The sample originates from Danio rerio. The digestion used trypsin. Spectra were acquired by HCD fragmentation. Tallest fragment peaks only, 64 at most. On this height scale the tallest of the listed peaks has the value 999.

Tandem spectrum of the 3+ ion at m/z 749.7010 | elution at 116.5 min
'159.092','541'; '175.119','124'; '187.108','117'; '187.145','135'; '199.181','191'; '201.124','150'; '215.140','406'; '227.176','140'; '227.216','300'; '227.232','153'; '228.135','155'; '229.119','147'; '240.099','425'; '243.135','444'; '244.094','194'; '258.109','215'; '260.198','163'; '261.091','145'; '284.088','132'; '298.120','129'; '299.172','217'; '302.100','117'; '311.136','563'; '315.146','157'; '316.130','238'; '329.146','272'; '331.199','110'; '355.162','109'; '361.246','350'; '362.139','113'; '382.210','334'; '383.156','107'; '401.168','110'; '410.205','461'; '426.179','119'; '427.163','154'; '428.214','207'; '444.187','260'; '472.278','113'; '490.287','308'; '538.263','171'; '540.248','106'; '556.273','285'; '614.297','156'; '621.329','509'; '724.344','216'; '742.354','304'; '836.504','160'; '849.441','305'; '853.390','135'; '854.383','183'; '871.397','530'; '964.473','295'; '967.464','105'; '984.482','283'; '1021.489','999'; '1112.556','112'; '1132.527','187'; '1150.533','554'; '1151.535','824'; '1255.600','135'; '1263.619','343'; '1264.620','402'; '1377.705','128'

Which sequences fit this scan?
EQAVQWEILEGDVEMETLK (prob. 99%)

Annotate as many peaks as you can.
159.092: imm(W)
187.145: int TL-28
199.181: int IL-28
201.124: int VE-28
215.140: int TL
227.176: int IL
228.135: int VQ
229.119: int VE
240.099: b2-18
243.135: int EI
258.109: b2
260.198: y2
261.091: int EM
284.088: int EGD-18
298.120: int WE-18
299.172: int QAV
302.100: int EGD
311.136: b3-18
315.146: int QW
316.130: int WE
329.146: b3
361.246: y3
362.139: int MET
401.168: int EGDV
410.205: b4-18
426.179: int QWE-18
428.214: b4
444.187: int QWE
472.278: y4-18
490.287: y4
538.263: b5-18
556.273: b5
621.329: y5
724.344: b6-18
742.354: b6
849.441: y7
853.390: b7-18
871.397: b7
964.473: y8
984.482: b8
1021.489: y9
1132.527: y10-18
1150.533: y10
1263.619: y11
1264.620: y11 iso1

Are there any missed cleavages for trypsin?
None were missed.